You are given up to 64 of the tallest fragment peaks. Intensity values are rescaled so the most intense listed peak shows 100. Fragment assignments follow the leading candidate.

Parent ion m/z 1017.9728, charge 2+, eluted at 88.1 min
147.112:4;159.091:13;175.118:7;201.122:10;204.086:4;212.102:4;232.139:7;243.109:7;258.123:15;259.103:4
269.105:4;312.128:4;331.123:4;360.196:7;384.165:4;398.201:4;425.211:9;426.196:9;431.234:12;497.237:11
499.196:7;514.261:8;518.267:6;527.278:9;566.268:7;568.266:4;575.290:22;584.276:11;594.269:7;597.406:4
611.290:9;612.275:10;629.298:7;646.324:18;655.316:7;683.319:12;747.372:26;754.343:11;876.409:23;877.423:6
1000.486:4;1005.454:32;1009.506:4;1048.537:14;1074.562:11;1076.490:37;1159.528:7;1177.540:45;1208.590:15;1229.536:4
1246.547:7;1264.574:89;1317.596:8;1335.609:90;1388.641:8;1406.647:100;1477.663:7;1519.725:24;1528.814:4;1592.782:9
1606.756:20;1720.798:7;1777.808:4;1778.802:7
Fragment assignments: 175.12 [y1 +R], 232.14 [y2 +G], 360.20 [y3 +Q], 431.23 [y4 +A], 518.27 [y5 +S], 575.29 [y6 +G], 646.32 [y7 +A], 747.37 [y8 +T], 876.41 [y9 +E], 1005.45 [y10 +E], 1076.49 [y11 +A], 1177.54 [y12 +T], 1264.57 [y13 +S], 1335.61 [y14 +A], 1406.65 [y15 +A], 1519.73 [y16 +L], 1606.76 [y17 +S], 1720.80 [y18 +N], 1777.81 [y19 +G], 258.12 [b2 +WA], 629.30 [b6], 1159.53 [b12], 1246.55 [y13-H2O], 1317.60 [y14-H2O], 1388.64 [y15-H2O], 499.20 [b5-NH3], 611.29 [b6-H2O], 612.28 [b6-NH3], 683.32 [b7-NH3], 754.34 [b8-NH3], 201.12 [int(SL)], 243.11 [int(AGN)], 259.10 [int(GNS)], 159.09 [W immonium], 1778.80 [y19+i]
Peptide candidates:
#1 WAGNSLAASTAEETAGSAQGR, very high, 99%
Mods: none
Mass error: -4.5 ppm
Source protein: Laminin subunit beta-2 (LAMB2, I0FRM8)
Position in protein: 1674-1694
Organism: Macaca mulatta
Order not fixed by the main ion series: W1-A2

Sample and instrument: Species listed for the study: Macaca mulatta and Rattus norvegicus. The digestion used trypsin. Instrument for these spectra: Q Exactive.